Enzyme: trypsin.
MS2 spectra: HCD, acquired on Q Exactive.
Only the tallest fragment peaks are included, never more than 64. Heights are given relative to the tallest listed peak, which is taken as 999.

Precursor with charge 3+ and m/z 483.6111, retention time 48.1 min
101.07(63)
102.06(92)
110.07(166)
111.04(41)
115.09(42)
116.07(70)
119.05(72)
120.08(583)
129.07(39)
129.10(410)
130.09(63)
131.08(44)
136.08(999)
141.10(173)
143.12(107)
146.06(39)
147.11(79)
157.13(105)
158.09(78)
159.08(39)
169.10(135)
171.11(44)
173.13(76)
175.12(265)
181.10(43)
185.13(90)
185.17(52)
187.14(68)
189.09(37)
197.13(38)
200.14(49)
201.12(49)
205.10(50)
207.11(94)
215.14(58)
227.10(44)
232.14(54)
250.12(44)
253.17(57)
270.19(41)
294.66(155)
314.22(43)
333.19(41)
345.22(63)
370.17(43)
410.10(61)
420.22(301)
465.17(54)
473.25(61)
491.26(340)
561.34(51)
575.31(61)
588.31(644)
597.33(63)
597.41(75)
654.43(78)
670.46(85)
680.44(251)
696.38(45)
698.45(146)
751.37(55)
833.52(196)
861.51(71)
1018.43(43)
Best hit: IRLTITYPASTGR
Assignment confidence: confident, 99%
Next best: none close
Elemental formula: C64H109N19O19 | Calculated mass: 1447.8147 Da | Precursor error: -2.2 ppm | Share of listed intensity explained: 58% | Bonds covered: 9 of 12 | Precursor neutral mass: 1447.811 Da | Stretches of unproven order: I1-R2, L3-I5
Matched peaks:
136.08,imm(Y)
588.31,y6
491.26,y5
420.22,y4
175.12,y1
680.44,b6-H2O
833.52,a7
141.10,int PA-CO
294.66,y6(2+)
698.45,b6
169.10,int PA
670.46,a6
158.09,y1-NH3
597.41,b5
861.51,b7
187.14,int LT-CO
473.25,y5-H2O
215.14,int LT
253.17,b2-NH3
751.37,y7
232.14,y2
131.08,int AS-CO
270.19,b2
333.19,y3
159.08,int AS
197.13,int LT-H2O
189.09,int ST